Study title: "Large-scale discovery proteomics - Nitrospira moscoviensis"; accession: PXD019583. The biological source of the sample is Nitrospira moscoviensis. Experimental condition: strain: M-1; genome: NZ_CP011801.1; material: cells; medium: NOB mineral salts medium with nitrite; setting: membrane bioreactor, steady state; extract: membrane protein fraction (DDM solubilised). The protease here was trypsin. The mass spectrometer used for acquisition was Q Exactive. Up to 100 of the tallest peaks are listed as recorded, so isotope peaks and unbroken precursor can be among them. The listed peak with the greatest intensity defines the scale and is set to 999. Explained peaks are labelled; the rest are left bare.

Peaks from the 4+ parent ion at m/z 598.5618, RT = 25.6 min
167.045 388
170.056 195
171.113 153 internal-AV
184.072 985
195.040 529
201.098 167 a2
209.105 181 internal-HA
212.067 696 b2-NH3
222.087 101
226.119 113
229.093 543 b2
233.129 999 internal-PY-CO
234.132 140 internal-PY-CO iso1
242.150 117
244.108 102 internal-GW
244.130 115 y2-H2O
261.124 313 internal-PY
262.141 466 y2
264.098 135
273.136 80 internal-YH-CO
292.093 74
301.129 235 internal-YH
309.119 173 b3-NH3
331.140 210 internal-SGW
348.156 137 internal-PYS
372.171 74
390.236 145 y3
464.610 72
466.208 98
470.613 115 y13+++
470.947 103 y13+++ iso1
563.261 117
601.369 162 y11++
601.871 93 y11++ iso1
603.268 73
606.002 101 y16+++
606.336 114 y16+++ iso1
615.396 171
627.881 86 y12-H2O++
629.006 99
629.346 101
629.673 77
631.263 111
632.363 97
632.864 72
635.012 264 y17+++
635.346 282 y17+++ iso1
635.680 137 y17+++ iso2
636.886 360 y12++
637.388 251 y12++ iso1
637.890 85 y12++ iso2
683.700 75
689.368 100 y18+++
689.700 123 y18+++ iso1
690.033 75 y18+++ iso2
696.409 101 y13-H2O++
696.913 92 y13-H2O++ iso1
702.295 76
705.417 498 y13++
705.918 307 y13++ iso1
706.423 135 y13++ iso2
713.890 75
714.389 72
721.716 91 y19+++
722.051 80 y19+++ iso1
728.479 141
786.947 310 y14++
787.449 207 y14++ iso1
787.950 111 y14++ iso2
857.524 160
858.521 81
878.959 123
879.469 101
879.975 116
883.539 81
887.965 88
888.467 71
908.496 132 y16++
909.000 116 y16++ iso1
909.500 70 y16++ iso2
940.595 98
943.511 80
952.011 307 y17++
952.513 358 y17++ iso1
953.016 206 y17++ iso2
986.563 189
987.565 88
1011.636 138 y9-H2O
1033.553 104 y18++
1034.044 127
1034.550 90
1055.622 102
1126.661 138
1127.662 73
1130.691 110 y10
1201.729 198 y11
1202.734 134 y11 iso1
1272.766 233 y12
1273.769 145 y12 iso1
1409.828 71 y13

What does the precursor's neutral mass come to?
2390.218 Da. Working: subtract the proton mass 1.00728 from the m/z, then multiply by 4.

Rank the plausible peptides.
NNPYSGWYHAATTVRLAVKDK, 99%

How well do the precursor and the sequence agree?
The mass error is +2.1 ppm, as the calculated m/z is 598.5606.